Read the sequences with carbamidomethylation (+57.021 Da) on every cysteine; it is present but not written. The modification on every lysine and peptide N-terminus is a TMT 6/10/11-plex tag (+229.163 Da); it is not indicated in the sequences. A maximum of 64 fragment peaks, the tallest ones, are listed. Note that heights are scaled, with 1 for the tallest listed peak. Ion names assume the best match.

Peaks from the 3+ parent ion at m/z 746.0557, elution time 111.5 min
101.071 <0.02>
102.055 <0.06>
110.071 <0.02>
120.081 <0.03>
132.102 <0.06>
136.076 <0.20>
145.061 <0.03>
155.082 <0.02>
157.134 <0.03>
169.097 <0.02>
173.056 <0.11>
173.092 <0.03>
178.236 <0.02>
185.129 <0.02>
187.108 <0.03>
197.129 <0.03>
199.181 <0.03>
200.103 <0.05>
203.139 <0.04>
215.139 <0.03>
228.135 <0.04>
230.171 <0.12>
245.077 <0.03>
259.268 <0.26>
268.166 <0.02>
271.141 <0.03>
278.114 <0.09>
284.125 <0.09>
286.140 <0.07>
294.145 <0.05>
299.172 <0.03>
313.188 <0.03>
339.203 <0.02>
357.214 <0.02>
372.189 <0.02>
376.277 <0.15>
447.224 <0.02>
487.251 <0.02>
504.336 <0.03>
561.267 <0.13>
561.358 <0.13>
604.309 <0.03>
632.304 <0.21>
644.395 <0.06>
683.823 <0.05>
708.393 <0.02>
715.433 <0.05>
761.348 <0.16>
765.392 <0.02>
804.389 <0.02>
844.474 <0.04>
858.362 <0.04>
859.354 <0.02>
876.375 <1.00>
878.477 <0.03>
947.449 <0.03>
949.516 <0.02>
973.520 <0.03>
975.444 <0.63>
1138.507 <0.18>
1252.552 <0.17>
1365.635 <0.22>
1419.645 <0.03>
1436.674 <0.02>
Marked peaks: {"y(1)": 132.102, "y(2)": 203.139, "b(2)": 447.224, "b(3)": 561.267, "b(4)": 632.304, "b(5)": 761.348, "b(6)": 876.375, "b(7)": 975.444, "b(8)": 1138.507, "b(9)": 1252.552, "b(10)": 1365.635, "b(11)": 1436.674, "y(2)-H2O": 185.129, "y(3)-H2O": 313.188, "b(6)-H2O": 858.362, "b(6)-NH3": 859.354, "b(11)-NH3": 1419.645, "a(4)": 604.309, "a(7)": 947.449, "TA-H2O internal": 155.082, "TA internal": 173.092, "IT-H2O internal": 197.129, "AQ internal": 200.103, "IT internal": 215.139, "NL internal": 228.135, "ED internal": 245.077, "AAQ internal": 271.141, "YN internal": 278.114, "NLA internal": 299.172, "ITAA internal": 357.214, "TAAQ internal": 372.189, "imm(Q)": 101.071, "imm(E)": 102.055, "imm(Y)": 136.076, "tag ion": 230.171}
Proposed peptides:
#1 GCNAEDVYNLALITAAQAL, near certain
Mass error: +2.0 ppm
Explained intensity: 72%
Bonds covered: 12 of 18
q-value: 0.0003

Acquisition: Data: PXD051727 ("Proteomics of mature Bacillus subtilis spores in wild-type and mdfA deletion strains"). The specimen is from Bacillus subtilis PY79. Experimental condition: strain: PY79; material: mature spores; extract: high pH reversed-phase peptide fraction; fraction: 4. The sample was digested using trypsin. Spectra from Orbitrap Fusion.